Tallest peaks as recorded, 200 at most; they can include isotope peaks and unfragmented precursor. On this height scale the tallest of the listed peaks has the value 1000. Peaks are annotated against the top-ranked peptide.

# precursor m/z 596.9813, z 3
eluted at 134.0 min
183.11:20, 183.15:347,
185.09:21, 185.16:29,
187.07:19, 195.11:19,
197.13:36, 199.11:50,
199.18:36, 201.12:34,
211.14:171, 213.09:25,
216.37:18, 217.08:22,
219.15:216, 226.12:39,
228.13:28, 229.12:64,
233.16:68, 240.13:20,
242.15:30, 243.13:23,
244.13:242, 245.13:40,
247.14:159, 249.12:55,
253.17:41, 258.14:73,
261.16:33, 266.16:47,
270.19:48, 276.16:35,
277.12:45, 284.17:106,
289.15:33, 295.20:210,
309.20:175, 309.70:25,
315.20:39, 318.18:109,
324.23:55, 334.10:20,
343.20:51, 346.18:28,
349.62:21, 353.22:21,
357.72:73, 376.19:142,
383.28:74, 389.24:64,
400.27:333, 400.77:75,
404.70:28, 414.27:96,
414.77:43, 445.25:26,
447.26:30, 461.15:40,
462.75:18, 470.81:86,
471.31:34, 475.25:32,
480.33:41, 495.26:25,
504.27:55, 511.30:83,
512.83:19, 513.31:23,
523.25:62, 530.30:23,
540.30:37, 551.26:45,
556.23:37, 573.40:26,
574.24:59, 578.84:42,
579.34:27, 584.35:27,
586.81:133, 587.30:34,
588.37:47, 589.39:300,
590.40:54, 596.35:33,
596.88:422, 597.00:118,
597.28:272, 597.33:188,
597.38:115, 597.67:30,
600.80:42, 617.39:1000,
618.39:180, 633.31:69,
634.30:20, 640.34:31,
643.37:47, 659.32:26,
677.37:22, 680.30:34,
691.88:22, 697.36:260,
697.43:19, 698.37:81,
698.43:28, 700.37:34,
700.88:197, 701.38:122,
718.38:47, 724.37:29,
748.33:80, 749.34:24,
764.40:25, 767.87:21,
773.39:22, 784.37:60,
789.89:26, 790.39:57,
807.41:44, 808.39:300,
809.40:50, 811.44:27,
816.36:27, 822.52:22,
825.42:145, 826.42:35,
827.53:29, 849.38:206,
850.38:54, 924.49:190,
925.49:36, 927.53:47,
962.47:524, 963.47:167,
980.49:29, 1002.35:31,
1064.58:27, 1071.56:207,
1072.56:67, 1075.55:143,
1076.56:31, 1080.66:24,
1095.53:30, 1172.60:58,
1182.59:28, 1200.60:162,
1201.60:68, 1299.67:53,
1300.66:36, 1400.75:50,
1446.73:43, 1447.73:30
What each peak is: 284.17: y2 +HK; 511.30: y5 +GGI; 640.34: y6 +E; 697.36: y7 +G; 825.42: y8 +Q; 924.49: y9 +V; 462.75: y9++; 1071.56: y10 +F; 1200.60: y11 +E; 600.80: y11++; 1299.67: y12 +V; 1446.73: y13 +F; 244.13: b3 +TAA; 343.20: b4 +V; 718.38: b7 +FVE; 266.16: y2-H2O; 807.41: y8-H2O; 808.39: y8-NH3; 404.70: y8-NH3++; 1182.59: y11-H2O; 764.40: y14-H2O++; 226.12: b3-H2O; 700.37: b7-H2O; 1075.55: b10-NH3; 315.20: a4; 228.13: int. GGI; 242.15: int. AAV; 318.18: int. AVF; 376.19: int. FVE; 475.25: int. VFVE; 523.25: int. FVEF; 245.13: b3 iso1; 698.37: y7 iso1; 809.40: y8-NH3 iso1; 826.42: y8 iso1; 925.49: y9 iso1; 1072.56: y10 iso1; 1076.56: b10-NH3 iso1; 1201.60: y11 iso1; 1447.73: y13 iso1
First choice: TAAVFVEFVQGEGGIHK
Confidence: very strong
Lower-ranked matches: n/a
Modified residues: none
Elemental formula: C82H125N21O24
Backbone bonds with an ion: 11 of 16
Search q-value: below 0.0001
Source protein: Acetylornithine aminotransferase (argD, P59316)
Observed mass: 1787.922 Da
Further peaks fit a co-eluting peptide: IRIPHPILTDEDLEK/3 at m/z 597.00, with 270.19: b2; 276.16: y2; 383.28: b3; 389.24: y3; 480.33: b4; 504.27: y4; 617.39: b5; 633.31: y5; 748.33: y6; 827.53: b7; 849.38: y7; 962.47: y8; 1172.60: y10; 1400.75: b12

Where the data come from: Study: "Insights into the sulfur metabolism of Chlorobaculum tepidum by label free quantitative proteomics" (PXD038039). Species sampled: Chlorobaculum tepidum TLS. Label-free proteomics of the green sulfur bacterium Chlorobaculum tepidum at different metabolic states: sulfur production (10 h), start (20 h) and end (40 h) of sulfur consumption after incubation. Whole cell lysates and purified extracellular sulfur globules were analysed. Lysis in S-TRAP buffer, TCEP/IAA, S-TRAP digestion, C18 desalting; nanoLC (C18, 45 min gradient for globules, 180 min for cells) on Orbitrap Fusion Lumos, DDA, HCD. The sample: material: whole cell lysate; time: 40 hours post incubation. Protease: trypsin. Fragmentation mode: HCD.